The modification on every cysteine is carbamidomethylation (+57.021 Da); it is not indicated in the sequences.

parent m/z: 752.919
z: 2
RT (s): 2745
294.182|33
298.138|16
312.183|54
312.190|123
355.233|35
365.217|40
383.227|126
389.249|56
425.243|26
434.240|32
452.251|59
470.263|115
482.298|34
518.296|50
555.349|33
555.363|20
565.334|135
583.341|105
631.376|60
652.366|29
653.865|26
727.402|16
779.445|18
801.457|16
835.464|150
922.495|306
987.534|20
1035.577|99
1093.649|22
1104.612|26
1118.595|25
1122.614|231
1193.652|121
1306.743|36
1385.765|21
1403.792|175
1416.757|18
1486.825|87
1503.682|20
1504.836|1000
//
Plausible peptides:
1. TPLASLSGFIETLR, high
Calculated mass: 1503.8297 Da; Matched intensity: 90%; Bond coverage: 11 of 13; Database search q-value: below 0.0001; Protein: histidine kinase (phoR, A0A0H3C6G0); Species: Caulobacter vibrioides; Precursor neutral mass: 1503.823 Da
Assigned peaks: 389.249 is y3, 518.296 is y4, 631.376 is y5, 835.464 is y7, 922.495 is y8, 1035.577 is y9, 1122.614 is y10, 1193.652 is y11, 1306.743 is y12, 653.865 is y12(2+), 1403.792 is y13, 312.190 is b3, 383.227 is b4, 470.263 is b5, 583.341 is b6, 727.402 is b8, 987.534 is b10, 1104.612 is y10-H2O, 1385.765 is y13-H2O, 294.182 is b3-H2O, 365.217 is b4-H2O, 452.251 is b5-H2O, 565.334 is b6-H2O, 652.366 is b7-H2O, 355.233 is a4, 555.349 is a6, 1504.836 is precursor, 482.298 is int PLASL

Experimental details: Species: Caulobacter vibrioides NA1000. Recorded for this sample: strain: NA1000; material: whole cells. Protease used: trypsin. Instrument: timsTOF Pro.